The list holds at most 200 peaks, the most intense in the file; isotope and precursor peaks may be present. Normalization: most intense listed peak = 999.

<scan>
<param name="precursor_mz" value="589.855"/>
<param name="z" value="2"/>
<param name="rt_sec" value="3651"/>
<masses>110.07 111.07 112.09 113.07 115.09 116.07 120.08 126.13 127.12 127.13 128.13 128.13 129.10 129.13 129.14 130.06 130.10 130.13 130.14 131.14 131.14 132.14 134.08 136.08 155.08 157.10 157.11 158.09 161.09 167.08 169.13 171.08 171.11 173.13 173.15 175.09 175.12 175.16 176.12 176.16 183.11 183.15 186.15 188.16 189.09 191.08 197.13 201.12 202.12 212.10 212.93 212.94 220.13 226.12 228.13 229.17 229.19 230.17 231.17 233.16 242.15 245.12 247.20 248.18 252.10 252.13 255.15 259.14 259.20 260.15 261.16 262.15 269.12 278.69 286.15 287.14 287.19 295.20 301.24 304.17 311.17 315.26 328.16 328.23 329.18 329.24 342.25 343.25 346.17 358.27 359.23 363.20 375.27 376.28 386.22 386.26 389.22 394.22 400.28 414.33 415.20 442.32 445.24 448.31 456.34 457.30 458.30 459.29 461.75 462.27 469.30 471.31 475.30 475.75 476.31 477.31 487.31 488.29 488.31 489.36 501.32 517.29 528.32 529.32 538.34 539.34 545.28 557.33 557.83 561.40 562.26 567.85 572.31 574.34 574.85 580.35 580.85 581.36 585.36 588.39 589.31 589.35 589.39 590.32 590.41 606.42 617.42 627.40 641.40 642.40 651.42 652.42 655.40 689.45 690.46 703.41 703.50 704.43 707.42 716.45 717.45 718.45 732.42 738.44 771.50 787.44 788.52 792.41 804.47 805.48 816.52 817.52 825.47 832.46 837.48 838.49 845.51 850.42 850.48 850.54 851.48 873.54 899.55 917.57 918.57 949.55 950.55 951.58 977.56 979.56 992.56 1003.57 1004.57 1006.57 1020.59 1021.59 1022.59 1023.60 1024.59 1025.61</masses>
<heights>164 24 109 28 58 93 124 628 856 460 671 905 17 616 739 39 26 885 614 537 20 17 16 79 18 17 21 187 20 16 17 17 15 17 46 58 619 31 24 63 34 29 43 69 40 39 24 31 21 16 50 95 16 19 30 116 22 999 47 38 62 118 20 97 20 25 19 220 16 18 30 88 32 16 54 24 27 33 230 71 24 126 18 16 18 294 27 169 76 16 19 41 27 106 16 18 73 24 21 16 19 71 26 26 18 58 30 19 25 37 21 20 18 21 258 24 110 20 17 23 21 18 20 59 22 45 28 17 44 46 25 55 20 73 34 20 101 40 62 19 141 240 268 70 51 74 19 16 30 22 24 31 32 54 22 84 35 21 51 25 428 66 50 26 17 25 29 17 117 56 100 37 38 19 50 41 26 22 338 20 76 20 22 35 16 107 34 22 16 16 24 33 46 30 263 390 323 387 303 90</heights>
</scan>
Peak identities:
175.12 → y1 +R
262.15 → y2 +S
363.20 → y3 +T
462.27 → y4 +V
703.41 → y6 +LQ
850.48 → y7 +F
329.24 → b1 +(+229.16)-V
476.31 → b2 +F
717.45 → b4 +LQ
816.52 → b5 +V
917.57 → b6 +T
157.11 → y1-H2O
158.09 → y1-NH3
245.12 → y2-NH3
346.17 → y3-NH3
445.24 → y4-NH3
572.31 → y5-H2O
832.46 → y7-H2O
899.55 → b6-H2O
301.24 → a1
448.31 → a2
561.40 → a3
689.45 → a4
788.52 → a5
580.85 → precursor-H2O^2+
311.17 → internal QVT-H2O
329.18 → internal QVT
389.22 → internal FLQ
488.29 → internal FLQV
112.09 → imm(R-NH3)
120.08 → imm(F)
230.17 → cleaved tag
126.13 → reporter
127.12 → reporter
127.13 → reporter
128.13 → reporter
128.13 → reporter
129.13 → reporter
129.14 → reporter
130.13 → reporter
130.14 → reporter
131.14 → reporter
131.14 → reporter
132.14 → reporter 13C
176.12 → y1 13C
231.17 → cleaved tag 13C
477.31 → b2 13C
581.36 → precursor-H2O^2+ 13C
690.46 → a4 13C
718.45 → b4 13C
817.52 → b5 13C
851.48 → y7 13C
918.57 → b6 13C
Best match: (+229.16)-VFLQVTSR - confident, 99%
Molecular formula: C51[13C]4H92N13[15N]O14 | Intensity explained: 61% | Protein's organism: Equus caballus | Neutral mass: 1177.695 Da | Residues the ladder does not order: L3-Q4

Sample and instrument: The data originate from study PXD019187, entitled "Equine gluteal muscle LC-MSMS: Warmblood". The sample was prepared from Equus caballus. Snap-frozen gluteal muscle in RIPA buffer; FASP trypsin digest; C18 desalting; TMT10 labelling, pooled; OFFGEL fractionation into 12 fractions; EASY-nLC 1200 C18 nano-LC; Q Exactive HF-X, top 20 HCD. Proteins were proteolysed with trypsin.